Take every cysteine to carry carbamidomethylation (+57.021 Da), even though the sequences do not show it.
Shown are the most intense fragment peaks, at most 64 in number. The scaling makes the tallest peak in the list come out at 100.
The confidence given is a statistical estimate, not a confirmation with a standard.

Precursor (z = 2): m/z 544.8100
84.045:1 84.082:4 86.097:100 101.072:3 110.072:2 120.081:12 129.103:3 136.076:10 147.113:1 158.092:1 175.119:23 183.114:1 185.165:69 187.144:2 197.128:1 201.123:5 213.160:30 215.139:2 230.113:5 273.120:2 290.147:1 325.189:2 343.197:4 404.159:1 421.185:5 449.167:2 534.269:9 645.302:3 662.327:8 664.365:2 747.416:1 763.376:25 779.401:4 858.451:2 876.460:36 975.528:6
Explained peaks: 84.05 Q-NH3 immonium, 86.10 L/I immonium, 101.07 Q immonium, 158.09 y_1-NH3, 175.12 y_1, 185.17 a_2, 187.14 internal-LT-CO, 197.13 internal-LT-H2O, 213.16 b_2, 215.14 internal-LT, 230.11 internal-TQ, 273.12 y_2-NH3, 290.15 y_2, 325.19 internal-LTQ-H2O, 343.20 internal-LTQ, 404.16 y_3-NH3, 421.19 y_3, 534.27 y_4, 645.30 y_5-NH3, 662.33 y_5, 763.38 y_6, 858.45 y_7-H2O, 876.46 y_7, 975.53 y_8
Call: IVLTQLMDR (prob. 99%)
Mods: none; Chemical formula: C47H85N13O14S; Precursor mass error: -0.5 ppm; Explained intensity: 88%; Bonds covered: 8 of 8; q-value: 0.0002; Measured neutral mass: 1087.605 Da

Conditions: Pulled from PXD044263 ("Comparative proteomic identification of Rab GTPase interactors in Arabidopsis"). Organism of origin: Arabidopsis thaliana. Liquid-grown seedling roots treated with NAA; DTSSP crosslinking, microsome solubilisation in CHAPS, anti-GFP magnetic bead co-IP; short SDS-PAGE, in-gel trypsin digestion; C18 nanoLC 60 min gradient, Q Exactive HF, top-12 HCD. Protease used: trypsin.